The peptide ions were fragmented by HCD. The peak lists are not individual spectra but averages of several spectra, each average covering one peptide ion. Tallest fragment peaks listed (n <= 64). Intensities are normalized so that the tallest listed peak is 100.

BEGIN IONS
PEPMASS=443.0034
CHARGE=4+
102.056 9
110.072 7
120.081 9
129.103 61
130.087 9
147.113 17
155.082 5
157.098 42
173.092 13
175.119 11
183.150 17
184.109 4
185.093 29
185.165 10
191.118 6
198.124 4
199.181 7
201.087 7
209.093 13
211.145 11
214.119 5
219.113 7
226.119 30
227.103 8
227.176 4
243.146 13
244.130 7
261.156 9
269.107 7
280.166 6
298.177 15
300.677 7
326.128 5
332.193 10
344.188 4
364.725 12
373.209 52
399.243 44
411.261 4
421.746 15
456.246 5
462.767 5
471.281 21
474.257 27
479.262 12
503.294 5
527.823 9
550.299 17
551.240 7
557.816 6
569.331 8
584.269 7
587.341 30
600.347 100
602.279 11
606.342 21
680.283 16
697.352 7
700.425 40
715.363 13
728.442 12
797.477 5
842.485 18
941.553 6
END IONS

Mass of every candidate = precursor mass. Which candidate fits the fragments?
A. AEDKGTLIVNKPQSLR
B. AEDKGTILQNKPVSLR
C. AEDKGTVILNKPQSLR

The answer is AEDKGTLIVNKPQSLR, option A. Counting the matched b and y ions gives 14 for A, 7 for B and 10 for C.

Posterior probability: 99%
Fragment annotation: 175.119 = y1 | 503.294 = y4 | 600.347 = y5 | 300.677 = y5++ | 728.442 = y6 | 364.725 = y6++ | 842.485 = y7 | 421.746 = y7++ | 941.553 = y8 | 471.281 = y8++ | 527.823 = y9++ | 201.087 = b2 | 602.279 = b6 | 715.363 = b7 | 243.146 = y4-H2O++ | 462.767 = y8-NH3++ | 584.269 = b6-H2O | 697.352 = b7-H2O | 173.092 = a2 | 102.056 = Imm-E